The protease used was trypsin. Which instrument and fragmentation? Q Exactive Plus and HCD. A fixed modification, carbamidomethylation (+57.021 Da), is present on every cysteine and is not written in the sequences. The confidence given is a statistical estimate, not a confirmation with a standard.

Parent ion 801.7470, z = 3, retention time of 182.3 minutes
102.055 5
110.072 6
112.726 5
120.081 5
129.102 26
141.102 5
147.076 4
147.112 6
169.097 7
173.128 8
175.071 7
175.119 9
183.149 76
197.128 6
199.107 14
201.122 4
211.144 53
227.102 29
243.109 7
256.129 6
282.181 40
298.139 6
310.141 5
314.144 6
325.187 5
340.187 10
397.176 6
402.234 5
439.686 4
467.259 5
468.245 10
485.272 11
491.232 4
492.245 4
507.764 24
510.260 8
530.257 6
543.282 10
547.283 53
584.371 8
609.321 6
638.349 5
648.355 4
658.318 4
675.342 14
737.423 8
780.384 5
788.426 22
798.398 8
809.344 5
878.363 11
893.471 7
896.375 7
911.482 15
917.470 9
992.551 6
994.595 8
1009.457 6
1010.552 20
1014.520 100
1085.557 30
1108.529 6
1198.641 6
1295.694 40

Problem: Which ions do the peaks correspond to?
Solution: y1 (175.119), y5 (547.283), y6 (675.342), y7 (788.426), y8 (917.470), y9 (1014.520), y9++ (507.764), y10 (1085.557), y10++ (543.282), y11 (1198.641), y12 (1295.694), y12++ (648.355), b2 (175.071), b4 (402.234), b7 (809.344), b8 (896.375), b9 (1009.457), b10 (1108.529), y5-NH3 (530.257), y6-NH3 (658.318), b3-H2O (256.129), b5-H3PO4 (485.272), b8-H3PO4 (798.398), b8-H2O (878.363), b8-H2O++ (439.686), b9-H3PO4 (911.482), b10-H3PO4 (1010.552), a2 (147.076), internal AP-CO (141.102), internal AP (169.097), internal SI-CO (173.128), internal PI-CO (183.149), internal VP (197.128), internal PE-CO (199.107), internal SI (201.122), internal PI (211.144), internal PE (227.102), internal PIA (282.181), internal APE (298.139), internal PEL (340.187), internal PELQ (468.245), Imm-E (102.055)

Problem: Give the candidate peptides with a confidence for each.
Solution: SSVKT[Phospho]PESIVPIAPELQPSTSR
Confidence in the match: 95%

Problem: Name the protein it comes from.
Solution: Mediator of DNA damage checkpoint protein 1 (MDC1, Q14676), residues 1563 to 1584.

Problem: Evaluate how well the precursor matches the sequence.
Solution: Compared with the calculated m/z (801.7438), the error amounts to +4.1 ppm.